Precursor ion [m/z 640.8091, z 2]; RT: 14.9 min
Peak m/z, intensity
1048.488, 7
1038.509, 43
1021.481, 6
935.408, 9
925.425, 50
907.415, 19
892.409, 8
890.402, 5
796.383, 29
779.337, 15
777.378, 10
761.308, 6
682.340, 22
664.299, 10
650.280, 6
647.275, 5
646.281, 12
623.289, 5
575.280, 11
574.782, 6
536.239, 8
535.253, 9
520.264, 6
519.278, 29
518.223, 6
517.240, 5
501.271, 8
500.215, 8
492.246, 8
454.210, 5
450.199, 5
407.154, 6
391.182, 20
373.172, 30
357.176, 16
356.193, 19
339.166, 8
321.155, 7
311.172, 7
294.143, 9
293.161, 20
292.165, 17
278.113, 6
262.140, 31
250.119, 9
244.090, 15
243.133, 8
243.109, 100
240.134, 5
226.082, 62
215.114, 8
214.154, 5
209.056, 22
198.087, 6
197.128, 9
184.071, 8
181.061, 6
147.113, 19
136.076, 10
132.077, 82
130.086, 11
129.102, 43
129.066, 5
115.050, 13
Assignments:
- y_1, 147.113
- y_2, 262.140
- y_3, 391.182
- y_4, 519.278
- y_5, 682.340
- y_6, 796.383
- y_7, 925.425
- y_8, 1038.509
- b_2, 243.109
- b_3, 356.193
- y_1-H2O, 129.102
- y_1-NH3, 130.086
- y_3-H2O, 373.172
- y_4-H2O, 501.271
- y_7-H2O, 907.415
- y_7-H2O++, 454.210
- y_8-NH3, 1021.481
- y_9-H2O++, 574.782
- y_9-NH3++, 575.280
- b_2-NH3, 226.082
- b_3-NH3, 339.166
- a_2, 215.114
- IE internal, 243.133
- NY-CO internal, 250.119
- NY internal, 278.113
- YK internal, 292.165
- IEN internal, 357.176
- ENY internal, 407.154
- ENYK internal, 535.253
- YKED internal, 536.239
- imm. Y, 136.076
Best candidate: NQIENYKEDK (99%)
PTMs: none; Elemental formula: C54H85N15O21; Calculated mass: 1279.6044 Da; Precursor mass error: -0.6 ppm; Share of listed intensity explained: 65%; Measured neutral mass: 1279.604 Da; Order not shown by the fragments: N1-Q2

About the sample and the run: The method of fragmentation was HCD. Sample: chemically synthesised peptides.